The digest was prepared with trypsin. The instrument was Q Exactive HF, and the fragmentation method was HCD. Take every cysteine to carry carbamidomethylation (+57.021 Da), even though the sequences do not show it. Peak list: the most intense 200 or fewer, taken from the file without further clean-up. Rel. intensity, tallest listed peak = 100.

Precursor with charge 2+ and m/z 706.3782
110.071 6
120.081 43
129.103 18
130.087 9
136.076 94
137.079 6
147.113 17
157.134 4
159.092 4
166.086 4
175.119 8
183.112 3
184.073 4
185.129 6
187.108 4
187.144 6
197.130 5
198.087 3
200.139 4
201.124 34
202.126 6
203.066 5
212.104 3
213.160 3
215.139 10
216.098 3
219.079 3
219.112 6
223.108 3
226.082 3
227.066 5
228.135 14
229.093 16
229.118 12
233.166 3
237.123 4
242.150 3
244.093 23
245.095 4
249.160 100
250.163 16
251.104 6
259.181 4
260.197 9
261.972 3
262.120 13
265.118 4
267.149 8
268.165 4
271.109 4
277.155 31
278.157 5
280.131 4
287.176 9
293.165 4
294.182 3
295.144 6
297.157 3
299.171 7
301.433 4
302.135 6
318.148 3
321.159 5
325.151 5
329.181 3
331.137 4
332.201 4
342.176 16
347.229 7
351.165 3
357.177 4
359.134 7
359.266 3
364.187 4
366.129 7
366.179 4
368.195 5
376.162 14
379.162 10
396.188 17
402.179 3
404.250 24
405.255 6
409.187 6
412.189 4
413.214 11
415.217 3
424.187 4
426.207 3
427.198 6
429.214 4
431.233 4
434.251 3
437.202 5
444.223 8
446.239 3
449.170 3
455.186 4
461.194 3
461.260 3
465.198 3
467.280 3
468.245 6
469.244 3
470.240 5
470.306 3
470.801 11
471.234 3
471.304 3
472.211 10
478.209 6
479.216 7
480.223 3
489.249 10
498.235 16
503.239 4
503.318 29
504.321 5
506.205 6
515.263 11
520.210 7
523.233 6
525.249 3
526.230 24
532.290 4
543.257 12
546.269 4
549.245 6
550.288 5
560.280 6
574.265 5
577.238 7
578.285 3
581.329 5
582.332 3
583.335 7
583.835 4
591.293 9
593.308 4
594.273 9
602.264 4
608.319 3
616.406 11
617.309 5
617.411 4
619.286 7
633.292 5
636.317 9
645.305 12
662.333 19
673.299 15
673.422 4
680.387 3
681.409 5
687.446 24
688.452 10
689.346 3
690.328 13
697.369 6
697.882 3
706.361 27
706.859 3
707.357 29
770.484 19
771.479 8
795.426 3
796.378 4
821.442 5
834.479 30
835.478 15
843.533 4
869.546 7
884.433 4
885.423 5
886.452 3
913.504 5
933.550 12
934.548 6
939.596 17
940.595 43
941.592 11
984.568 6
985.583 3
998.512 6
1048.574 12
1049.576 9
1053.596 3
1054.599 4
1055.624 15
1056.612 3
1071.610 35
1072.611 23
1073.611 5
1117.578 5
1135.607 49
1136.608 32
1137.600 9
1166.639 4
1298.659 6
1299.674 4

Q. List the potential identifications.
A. LYSDVM[+15.9949]AIVGSLK, probability 99%

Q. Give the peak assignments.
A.
147.113	y(1)
260.197	y(2)
347.229	y(3)
404.250	y(4)
503.318	y(5)
616.406	y(6)
687.446	y(7)
834.479	y(8)
933.550	y(9)
467.280	y(9)²⁺
1048.574	y(10)
1135.607	y(11)
1298.659	y(12)
277.155	b(2)
364.187	b(3)
479.216	b(4)
578.285	b(5)
129.103	y(1)-H2O
130.087	y(1)-NH3
770.484	y(8)-CH4SO
869.546	y(9)-CH4SO
1071.610	y(11)-CH4SO
560.280	b(5)-H2O
249.160	a(2)
550.288	a(5)
697.369	precursor-H2O²⁺
302.135	int. SDV
318.148	int. VM[+15.9949]A
366.129	int. YSD
431.233	int. VM[+15.9949]AI
449.170	int. SDVM[+15.9949]
465.198	int. YSDV
136.076	immonium Y
137.079	immonium Y 13C
250.163	a(2) 13C
278.157	b(2) 13C
405.255	y(4) 13C
480.223	b(4) 13C
504.321	y(5) 13C
617.411	y(6) 13C
688.452	y(7) 13C
835.478	y(8) 13C
934.548	y(9) 13C
1049.576	y(10) 13C
1072.611	y(11)-CH4SO 13C
1073.611	y(11)-CH4SO 13C2
1136.608	y(11) 13C
1299.674	y(12) 13C